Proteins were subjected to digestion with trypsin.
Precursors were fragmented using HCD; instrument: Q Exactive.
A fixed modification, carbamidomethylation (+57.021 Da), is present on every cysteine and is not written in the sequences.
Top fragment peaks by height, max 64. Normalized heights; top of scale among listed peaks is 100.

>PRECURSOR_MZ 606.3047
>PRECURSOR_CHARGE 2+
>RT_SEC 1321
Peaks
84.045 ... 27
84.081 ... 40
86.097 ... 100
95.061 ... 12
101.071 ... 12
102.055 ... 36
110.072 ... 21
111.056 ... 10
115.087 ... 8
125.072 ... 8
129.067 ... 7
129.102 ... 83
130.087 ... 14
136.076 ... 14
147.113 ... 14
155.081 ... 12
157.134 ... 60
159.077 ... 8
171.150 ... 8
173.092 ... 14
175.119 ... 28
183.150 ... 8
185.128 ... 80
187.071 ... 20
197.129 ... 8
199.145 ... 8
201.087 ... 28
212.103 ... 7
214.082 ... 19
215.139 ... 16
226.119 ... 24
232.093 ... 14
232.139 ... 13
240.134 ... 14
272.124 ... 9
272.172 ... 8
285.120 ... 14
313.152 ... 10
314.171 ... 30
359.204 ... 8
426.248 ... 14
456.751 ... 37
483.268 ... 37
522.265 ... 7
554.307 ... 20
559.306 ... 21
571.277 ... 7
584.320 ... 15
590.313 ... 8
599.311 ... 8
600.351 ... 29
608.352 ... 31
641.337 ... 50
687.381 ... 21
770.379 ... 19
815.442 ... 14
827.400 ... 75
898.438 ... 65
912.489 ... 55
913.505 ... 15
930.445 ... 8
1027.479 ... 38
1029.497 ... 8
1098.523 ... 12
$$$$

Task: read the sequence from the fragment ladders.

Neutral mass 1210.595 Da (precursor m/z 606.3047, 2+).

y series, C-terminal residue first, counted from water plus a proton (19.018):
y1 175.119: +156.101 = R
y2 272.172: +97.053 = P
y4 426.248: +154.076 = a gap that could be G + P
y5 483.268: +57.020 = G
y6 554.307: +71.039 = A
y7 641.337: +87.030 = S
y8 770.379: +129.042 = E
y9 827.400: +57.021 = G
y10 898.438: +71.038 = A
y11 1027.479: +129.041 = E
y12 1098.523: +71.044 = A
Subtracting the last y ion from MH+: 113.08 = L/I

In the b series, reading runs from the N-terminus and begins at a proton (1.007):
b2 185.128: +184.121 = a gap that could be A + L/I
b3 314.171: +129.043 = E
b ion 571.277: +257.106 = a gap that could be A + W, or E + Q

That gives LAEAGESAG[gap 154.076]PR; these steps do not settle the rest. L is written for L/I.

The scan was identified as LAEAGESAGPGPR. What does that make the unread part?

PG accounts for the 154.076 gap (calc. 154.074).
Peptide mass: 1210.594 Da (calculated).

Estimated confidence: very high, 99%
Annotation: immonium E-H2O 84.045, immonium L/I 86.097, internal-AG-CO 101.071, immonium E 102.055, internal-AG 129.067, internal-GP 155.081, a2 157.134, internal-SA 159.077, internal-AE-CO 173.092, y1 175.119, b2 185.128, internal-GE 187.071, internal-AE 201.087, internal-GPG 212.103, internal-AGP 226.119, internal-AEA 272.124, y2 272.172, internal-SAGP 313.152, b3 314.171, y4 426.248, y5 483.268, y6 554.307, b6 571.277, y7 641.337, y8 770.379, y9 827.400, y10 898.438, y11 1027.479, y12 1098.523